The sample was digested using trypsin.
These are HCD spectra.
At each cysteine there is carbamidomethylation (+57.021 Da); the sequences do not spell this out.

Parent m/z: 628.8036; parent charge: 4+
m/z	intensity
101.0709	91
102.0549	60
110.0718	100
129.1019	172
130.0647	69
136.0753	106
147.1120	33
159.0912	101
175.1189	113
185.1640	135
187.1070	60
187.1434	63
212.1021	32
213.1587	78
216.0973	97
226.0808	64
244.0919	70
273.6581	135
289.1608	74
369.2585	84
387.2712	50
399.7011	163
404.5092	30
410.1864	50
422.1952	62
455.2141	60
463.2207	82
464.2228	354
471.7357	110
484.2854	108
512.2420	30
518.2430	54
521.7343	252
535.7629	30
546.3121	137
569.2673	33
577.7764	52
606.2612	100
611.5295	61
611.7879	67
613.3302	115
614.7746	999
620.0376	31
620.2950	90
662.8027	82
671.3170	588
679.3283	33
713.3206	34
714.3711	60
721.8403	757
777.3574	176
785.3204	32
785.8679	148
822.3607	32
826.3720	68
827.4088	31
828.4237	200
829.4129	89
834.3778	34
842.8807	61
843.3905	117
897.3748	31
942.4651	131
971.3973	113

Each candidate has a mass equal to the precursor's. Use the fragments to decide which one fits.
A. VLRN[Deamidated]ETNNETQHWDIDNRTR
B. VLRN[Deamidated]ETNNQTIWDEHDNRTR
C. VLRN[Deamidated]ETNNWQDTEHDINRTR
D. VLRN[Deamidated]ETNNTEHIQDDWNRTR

Choose B, VLRN[Deamidated]ETNNQTIWDEHDNRTR. b and y ion matches: 13 for A, 21 for B, 13 for C and 13 for D.

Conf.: near certain, 99%
Fragment ions: [(175.1189, "y1 +R"), (546.3121, "y4 +NRT"), (273.6581, "y4++"), (399.7011, "y6++ +HD"), (464.2228, "y7++ +E"), (521.7343, "y8++ +D"), (614.7746, "y9++ +W"), (410.1864, "y9+++"), (671.3170, "y10++ +I"), (721.8403, "y11++ +T"), (785.8679, "y12++ +Q"), (842.8807, "y13++ +N"), (213.1587, "b2 +VL"), (369.2585, "b3 +R"), (484.2854, "b4 +N[Deamidated]"), (613.3302, "b5 +E"), (714.3711, "b6 +T"), (828.4237, "b7 +N"), (942.4651, "b8 +N"), (471.7357, "b8++"), (535.7629, "b9++ +Q"), (455.2141, "y7-H2O++"), (606.2612, "y9-NH3++"), (662.8027, "y10-NH3++"), (713.3206, "y11-NH3++"), (777.3574, "y12-NH3++"), (834.3778, "y13-NH3++"), (463.2207, "b8-NH3++"), (577.7764, "b10-NH3++"), (185.1640, "a2"), (216.0973, "TN internal"), (101.0709, "immonium Q"), (102.0549, "immonium E"), (110.0718, "immonium H"), (159.0912, "immonium W")]